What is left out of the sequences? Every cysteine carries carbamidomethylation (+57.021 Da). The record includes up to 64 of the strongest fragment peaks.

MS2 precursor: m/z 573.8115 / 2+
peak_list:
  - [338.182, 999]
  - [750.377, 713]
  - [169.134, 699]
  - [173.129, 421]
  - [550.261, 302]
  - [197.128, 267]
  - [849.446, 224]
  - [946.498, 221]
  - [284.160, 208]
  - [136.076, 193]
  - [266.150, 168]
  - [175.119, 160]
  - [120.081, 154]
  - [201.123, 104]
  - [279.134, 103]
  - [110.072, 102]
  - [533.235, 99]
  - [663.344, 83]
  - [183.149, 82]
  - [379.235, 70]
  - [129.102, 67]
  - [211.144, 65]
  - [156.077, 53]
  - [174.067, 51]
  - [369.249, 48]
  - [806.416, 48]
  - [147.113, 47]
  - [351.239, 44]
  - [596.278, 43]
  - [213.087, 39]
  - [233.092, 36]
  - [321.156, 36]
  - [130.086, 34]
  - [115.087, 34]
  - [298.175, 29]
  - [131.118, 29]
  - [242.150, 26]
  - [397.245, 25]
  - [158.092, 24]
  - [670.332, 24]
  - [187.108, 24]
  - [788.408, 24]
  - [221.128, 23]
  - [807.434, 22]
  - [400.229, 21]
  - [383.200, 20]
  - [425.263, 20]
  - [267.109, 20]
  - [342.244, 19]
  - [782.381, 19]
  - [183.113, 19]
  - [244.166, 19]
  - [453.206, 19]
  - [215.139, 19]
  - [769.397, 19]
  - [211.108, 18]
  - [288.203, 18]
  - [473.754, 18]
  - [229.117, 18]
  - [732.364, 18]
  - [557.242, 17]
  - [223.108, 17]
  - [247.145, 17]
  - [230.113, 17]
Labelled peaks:
y1: 175.119
y2: 338.182
y3: 453.206
y4: 550.261
y5: 663.344
y6: 750.377
y7: 849.446
y8: 946.498
y8(2+): 473.754
b2: 201.123
b3: 298.175
b4: 397.245
y1-NH3: 158.092
y2-NH3: 321.156
y4-NH3: 533.235
y6-H2O: 732.364
b2-H2O: 183.113
b4-H2O: 379.235
a2: 173.129
a4: 369.249
int(PV-CO): 169.134
int(LP-CO): 183.149
int(VS): 187.108
int(PV): 197.128
int(LP): 211.144
int(PD): 213.087
int(PVS-H2O): 266.150
int(PVS): 284.160
Imm-Y: 136.076
Candidates, best first:
- SLPVSIPDYR 0.99
Elemental formula: C52H83N13O16
Calculated mass: 1145.6081 Da
Bond coverage: 8 of 9
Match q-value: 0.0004

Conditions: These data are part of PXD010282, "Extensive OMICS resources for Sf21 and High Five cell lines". Organisms in this study: Spodoptera frugiperda and Trichoplusia ni. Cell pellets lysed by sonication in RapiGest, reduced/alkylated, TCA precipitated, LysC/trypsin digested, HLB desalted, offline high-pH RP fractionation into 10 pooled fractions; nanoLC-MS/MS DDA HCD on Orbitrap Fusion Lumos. The sample: strain: Sf21; material: cells; extract: tryptic peptides, high pH reversed-phase prefractionated; method: MaxQuant Andromeda peak list, HCD FTMS. The proteins had been digested by trypsin. Multiply charged fragments may be listed at their singly charged m/z, since the data were charge-deconvoluted.